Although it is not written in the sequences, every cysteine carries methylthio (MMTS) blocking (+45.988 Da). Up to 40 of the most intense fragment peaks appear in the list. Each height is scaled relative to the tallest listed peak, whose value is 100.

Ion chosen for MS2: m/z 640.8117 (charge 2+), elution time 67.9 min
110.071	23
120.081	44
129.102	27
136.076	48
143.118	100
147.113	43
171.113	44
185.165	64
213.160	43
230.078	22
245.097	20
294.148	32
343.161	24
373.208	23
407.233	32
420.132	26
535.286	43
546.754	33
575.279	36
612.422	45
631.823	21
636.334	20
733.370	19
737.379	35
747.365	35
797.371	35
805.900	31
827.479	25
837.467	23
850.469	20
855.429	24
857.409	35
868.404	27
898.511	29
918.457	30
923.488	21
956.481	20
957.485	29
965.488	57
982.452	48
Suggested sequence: AVQNACQILM[Oxidation]K
Match confidence: very high, 99%
Molecular formula: C52H93N15O16S3
Calculated monoisotopic mass: 1279.6087 Da
Bonds covered: 7 of 10
Source protein: Aldehyde oxidase 3 (Aox3, Q5QE80)
Precursor neutral mass: 1279.609 Da
Residues the ladder does not order: A1-V2, C6-I8
Annotation:
ion	m/z
y1-H2O	129.102
a2	143.118
y1	147.113
b2	171.113
y2	294.148
y3	407.233
y6-CH4SO	733.370
y6	797.371
y7	868.404
y8-CH4SO	918.457
y8	982.452

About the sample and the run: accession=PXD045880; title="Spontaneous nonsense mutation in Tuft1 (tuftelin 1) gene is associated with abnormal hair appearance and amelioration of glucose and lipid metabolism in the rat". The specimen is from Rattus norvegicus. Protease used: trypsin. Note that the data were acquired on Orbitrap Exploris 480 with HCD fragmentation.